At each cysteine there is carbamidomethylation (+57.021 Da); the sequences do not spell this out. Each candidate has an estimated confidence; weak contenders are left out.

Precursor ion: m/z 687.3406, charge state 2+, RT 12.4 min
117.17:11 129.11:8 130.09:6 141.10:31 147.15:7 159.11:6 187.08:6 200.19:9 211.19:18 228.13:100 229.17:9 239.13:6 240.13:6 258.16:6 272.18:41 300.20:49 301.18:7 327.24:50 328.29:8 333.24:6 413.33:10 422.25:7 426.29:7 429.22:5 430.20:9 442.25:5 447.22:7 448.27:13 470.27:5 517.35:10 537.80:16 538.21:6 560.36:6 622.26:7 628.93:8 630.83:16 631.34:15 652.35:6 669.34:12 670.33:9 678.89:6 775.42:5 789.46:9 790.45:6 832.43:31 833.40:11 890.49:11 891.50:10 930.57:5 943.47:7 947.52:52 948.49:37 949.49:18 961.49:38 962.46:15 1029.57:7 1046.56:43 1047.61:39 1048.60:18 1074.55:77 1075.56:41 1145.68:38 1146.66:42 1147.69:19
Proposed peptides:
  IWLEGSHESSTK (prob. 99%)
Calculated mass: 1372.6623 Da | Explained intensity: 34% | Bonds covered: 7 of 11 | Protein: Cytidylate kinase (cmk, A9A5A2) | Protein positions: 106-117 | Precursor neutral mass: 1372.667 Da
Assigned peaks:
147.15	y1
422.25	y4
775.42	y7
832.43	y8
961.49	y9
1074.55	y10
537.80	y10++
630.83	y11++
300.20	b2
413.33	b3
129.11	y1-H2O
943.47	y9-H2O
272.18	a2
159.11	immonium W
833.40	y8 isotope
962.46	y9 isotope
1075.56	y10 isotope

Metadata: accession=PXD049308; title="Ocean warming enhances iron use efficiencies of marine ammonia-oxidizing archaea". Species sampled: Nitrosopumilus maritimus SCM1. Proteolysis was carried out with trypsin. Instrument = Orbitrap Fusion. Fragments were measured at unit resolution, so match them within 0.5 m/z.